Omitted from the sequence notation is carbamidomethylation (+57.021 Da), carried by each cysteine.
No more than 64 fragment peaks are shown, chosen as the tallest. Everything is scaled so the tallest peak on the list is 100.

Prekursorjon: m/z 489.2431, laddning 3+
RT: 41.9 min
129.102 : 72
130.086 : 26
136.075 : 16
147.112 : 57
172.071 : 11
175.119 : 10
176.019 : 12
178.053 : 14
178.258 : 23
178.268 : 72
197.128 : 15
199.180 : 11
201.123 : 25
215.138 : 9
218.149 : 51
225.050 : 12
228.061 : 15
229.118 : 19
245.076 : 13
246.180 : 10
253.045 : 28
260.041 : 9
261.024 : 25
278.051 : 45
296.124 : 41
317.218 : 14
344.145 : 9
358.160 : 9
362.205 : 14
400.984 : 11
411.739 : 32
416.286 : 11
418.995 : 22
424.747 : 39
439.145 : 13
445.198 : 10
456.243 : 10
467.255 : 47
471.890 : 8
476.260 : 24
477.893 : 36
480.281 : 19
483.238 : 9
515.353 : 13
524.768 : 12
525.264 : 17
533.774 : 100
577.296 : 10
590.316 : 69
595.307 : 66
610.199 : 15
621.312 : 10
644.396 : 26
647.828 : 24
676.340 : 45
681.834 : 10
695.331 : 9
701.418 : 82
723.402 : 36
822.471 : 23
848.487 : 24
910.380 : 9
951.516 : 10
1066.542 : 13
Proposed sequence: NGDLDEVKDYVAK
ID confidence: confident
Molecular formula: C63H100N16O24
Monoisotopic mass: 1464.7096 Da
Intensity explained: 56%
Protein: Myotrophin (MTPN, A0A096MWD2)
Residues: 6-18
Precursor neutral mass: 1464.707 Da
Ion assignments:
129.102 → y1-18
130.086 → y1-17
136.075 → imm(Y)
147.112 → y1
172.071 → b2
201.123 → y2-17
218.149 → y2
229.118 → internal-DL
245.076 → internal-DE
317.218 → y3
344.145 → internal-DLD
358.160 → internal-LDE
362.205 → y6^2
411.739 → y7^2
467.255 → y8-18^2
476.260 → y8^2
480.281 → y4
483.238 → prec-18^3
524.768 → y9-18^2
525.264 → y9-17^2
533.774 → y9^2
577.296 → y5-18
590.316 → y10^2
595.307 → y5
647.828 → y11^2
676.340 → y12^2
723.402 → y6
822.471 → y7
951.516 → y8
1066.542 → y9

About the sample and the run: Sample details: organism: Papio (baboon). The peptides result from digestion with trypsin. The mass spectrometer used was Orbitrap Fusion Lumos, with HCD as the fragmentation method.